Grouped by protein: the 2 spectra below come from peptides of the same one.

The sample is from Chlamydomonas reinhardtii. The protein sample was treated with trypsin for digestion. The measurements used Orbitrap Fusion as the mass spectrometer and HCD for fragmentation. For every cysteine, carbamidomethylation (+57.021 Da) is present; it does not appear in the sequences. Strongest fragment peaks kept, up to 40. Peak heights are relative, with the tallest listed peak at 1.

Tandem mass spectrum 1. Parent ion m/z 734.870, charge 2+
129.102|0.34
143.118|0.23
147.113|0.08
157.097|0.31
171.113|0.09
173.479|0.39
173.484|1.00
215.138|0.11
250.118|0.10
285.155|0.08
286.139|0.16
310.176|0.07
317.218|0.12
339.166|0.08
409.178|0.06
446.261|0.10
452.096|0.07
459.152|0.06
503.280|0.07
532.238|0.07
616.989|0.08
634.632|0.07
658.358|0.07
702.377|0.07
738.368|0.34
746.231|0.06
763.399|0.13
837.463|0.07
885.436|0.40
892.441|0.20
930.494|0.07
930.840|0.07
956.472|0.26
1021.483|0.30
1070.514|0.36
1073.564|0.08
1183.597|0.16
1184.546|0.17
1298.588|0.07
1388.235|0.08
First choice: GVELNAFGLEEYK
Reliability: 99%
Fragment annotation:
129.102|0.34 [a2+]
143.118|0.23 [unknown]
147.113|0.08 [y1+]
157.097|0.31 [b2+]
171.113|0.09 [unknown]
173.479|0.39 [unknown]
173.484|1.00 [unknown]
215.138|0.11 [unknown]
250.118|0.10 [unknown]
285.155|0.08 [unknown]
286.139|0.16 [b3+]
310.176|0.07 [y2+]
317.218|0.12 [unknown]
339.166|0.08 [unknown]
409.178|0.06 [unknown]
446.261|0.10 [unknown]
452.096|0.07 [unknown]
459.152|0.06 [unknown]
503.280|0.07 [unknown]
532.238|0.07 [unknown]
616.989|0.08 [unknown]
634.632|0.07 [unknown]
658.358|0.07 [unknown]
702.377|0.07 [unknown]
738.368|0.34 [y6+]
746.231|0.06 [unknown]
763.399|0.13 [unknown]
837.463|0.07 [unknown]
885.436|0.40 [y7+]
892.441|0.20 [unknown]
930.494|0.07 [unknown]
930.840|0.07 [unknown]
956.472|0.26 [y8+]
1021.483|0.30 [unknown]
1070.514|0.36 [y9+]
1073.564|0.08 [unknown]
1183.597|0.16 [y10+]
1184.546|0.17 [unknown]
1298.588|0.07 [unknown]
1388.235|0.08 [unknown]

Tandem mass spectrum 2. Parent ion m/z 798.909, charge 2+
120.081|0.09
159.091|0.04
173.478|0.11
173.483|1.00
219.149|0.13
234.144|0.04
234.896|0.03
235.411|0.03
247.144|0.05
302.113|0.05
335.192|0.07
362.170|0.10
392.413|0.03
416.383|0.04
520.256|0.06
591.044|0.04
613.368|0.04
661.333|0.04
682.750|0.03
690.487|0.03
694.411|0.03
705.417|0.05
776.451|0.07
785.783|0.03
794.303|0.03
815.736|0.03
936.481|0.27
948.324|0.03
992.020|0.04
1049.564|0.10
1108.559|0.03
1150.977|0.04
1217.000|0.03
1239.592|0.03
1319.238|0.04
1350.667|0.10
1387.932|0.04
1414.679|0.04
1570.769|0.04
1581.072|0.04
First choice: FVDWLCASGLLTSK
Reliability: 99%
Fragment annotation:
120.081|0.09 [immonium F]
159.091|0.04 [immonium W]
173.478|0.11 [unknown]
173.483|1.00 [unknown]
219.149|0.13 [a2+]
234.144|0.04 [y2+]
234.896|0.03 [unknown]
235.411|0.03 [unknown]
247.144|0.05 [b2+]
302.113|0.05 [unknown]
335.192|0.07 [y3+]
362.170|0.10 [b3+]
392.413|0.03 [unknown]
416.383|0.04 [unknown]
520.256|0.06 [unknown]
591.044|0.04 [unknown]
613.368|0.04 [unknown]
661.333|0.04 [b5+]
682.750|0.03 [unknown]
690.487|0.03 [unknown]
694.411|0.03 [unknown]
705.417|0.05 [y7+]
776.451|0.07 [y8+]
785.783|0.03 [unknown]
794.303|0.03 [unknown]
815.736|0.03 [unknown]
936.481|0.27 [y9+]
948.324|0.03 [unknown]
992.020|0.04 [unknown]
1049.564|0.10 [y10+]
1108.559|0.03 [unknown]
1150.977|0.04 [unknown]
1217.000|0.03 [unknown]
1239.592|0.03 [unknown]
1319.238|0.04 [unknown]
1350.667|0.10 [y12+]
1387.932|0.04 [unknown]
1414.679|0.04 [unknown]
1570.769|0.04 [unknown]
1581.072|0.04 [unknown]

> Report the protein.
Thiamine pyrimidine synthase (CHLRE_07g332450v5, A8IGU4).

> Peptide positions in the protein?
GVELNAFGLEEYK (182-194), FVDWLCASGLLTSK (294-307).

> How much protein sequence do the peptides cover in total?
Coverage = 27/357 residues = 8%.